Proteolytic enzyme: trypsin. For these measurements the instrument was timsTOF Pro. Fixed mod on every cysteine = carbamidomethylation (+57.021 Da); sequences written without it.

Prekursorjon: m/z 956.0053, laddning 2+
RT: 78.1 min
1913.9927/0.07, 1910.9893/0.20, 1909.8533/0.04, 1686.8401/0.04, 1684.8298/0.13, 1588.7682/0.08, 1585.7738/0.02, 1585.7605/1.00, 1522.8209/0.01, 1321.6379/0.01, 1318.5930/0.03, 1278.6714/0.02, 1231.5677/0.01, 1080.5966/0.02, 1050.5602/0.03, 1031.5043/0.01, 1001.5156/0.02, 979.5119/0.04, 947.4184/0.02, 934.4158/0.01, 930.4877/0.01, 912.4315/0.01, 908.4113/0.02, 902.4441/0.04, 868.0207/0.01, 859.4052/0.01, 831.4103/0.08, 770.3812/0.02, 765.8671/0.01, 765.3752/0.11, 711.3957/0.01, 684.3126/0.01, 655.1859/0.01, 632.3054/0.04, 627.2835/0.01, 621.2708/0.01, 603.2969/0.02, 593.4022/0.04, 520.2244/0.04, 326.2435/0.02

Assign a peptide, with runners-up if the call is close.
1. ILVPGISDDVAPLTDEEK | 98%

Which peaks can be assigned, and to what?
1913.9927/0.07 ?, 1910.9893/0.20 p, 1909.8533/0.04 ?, 1686.8401/0.04 ?, 1684.8298/0.13 y16, 1588.7682/0.08 ?, 1585.7738/0.02 ?, 1585.7605/1.00 y15, 1522.8209/0.01 ?, 1321.6379/0.01 ?, 1318.5930/0.03 y12, 1278.6714/0.02 ?, 1231.5677/0.01 y11, 1080.5966/0.02 b11, 1050.5602/0.03 ?, 1031.5043/0.01 ?, 1001.5156/0.02 y9, 979.5119/0.04 ?, 947.4184/0.02 ?, 934.4158/0.01 ?, 930.4877/0.01 ?, 912.4315/0.01 ?, 908.4113/0.02 ?, 902.4441/0.04 y8, 868.0207/0.01 ?, 859.4052/0.01 ?, 831.4103/0.08 y7, 770.3812/0.02 ?, 765.8671/0.01 ?, 765.3752/0.11 ?, 711.3957/0.01 ?, 684.3126/0.01 ?, 655.1859/0.01 ?, 632.3054/0.04 ?, 627.2835/0.01 ?, 621.2708/0.01 y5, 603.2969/0.02 ?, 593.4022/0.04 b6, 520.2244/0.04 y4, 326.2435/0.02 b3

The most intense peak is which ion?
The signal at m/z 1585.7605 corresponds to y15, namely the last 15 residues (PGISDDVAPLTDEEK), charge 1+.